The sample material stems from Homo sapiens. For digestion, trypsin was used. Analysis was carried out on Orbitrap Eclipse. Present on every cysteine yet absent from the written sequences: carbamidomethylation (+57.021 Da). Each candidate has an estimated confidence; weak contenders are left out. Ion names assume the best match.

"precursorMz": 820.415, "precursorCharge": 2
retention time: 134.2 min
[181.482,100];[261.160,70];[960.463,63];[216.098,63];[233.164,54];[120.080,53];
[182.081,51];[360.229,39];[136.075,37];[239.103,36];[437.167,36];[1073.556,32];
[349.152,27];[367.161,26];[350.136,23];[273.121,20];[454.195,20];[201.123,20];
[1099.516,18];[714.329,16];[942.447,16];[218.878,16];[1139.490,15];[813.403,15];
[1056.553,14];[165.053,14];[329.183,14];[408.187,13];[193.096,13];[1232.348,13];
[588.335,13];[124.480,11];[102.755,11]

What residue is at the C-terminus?
Y = tyrosine.

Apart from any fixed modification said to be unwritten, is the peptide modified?
Nope.

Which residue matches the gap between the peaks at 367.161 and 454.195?
Between the peaks lies a gap of 87.034, matching serine (S), for which the residue mass is 87.032.

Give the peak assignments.
y1 +Y at 182.081 | y2 +G at 239.103 | y3 +Q at 367.161 | y4 +S at 454.195 | b2 +FL at 261.160 | b3 +V at 360.229 | b5 +LD at 588.335 | b9 at 960.463 | b10 +L at 1073.556 | y3-H2O at 349.152 | y3-NH3 at 350.136 | y4-NH3 at 437.167 | b9-H2O at 942.447 | a2 at 233.164 | int LS at 201.123 | int SQ at 216.098 | int SQG at 273.121 | int LSQ at 329.183 | immonium F at 120.080 | immonium Y at 136.075

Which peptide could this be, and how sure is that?
FLVLDEADGLLSQGY (99%)

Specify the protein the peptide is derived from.
ATP-dependent RNA helicase DDX1 (DDX1, Q92499), residues 366 to 380.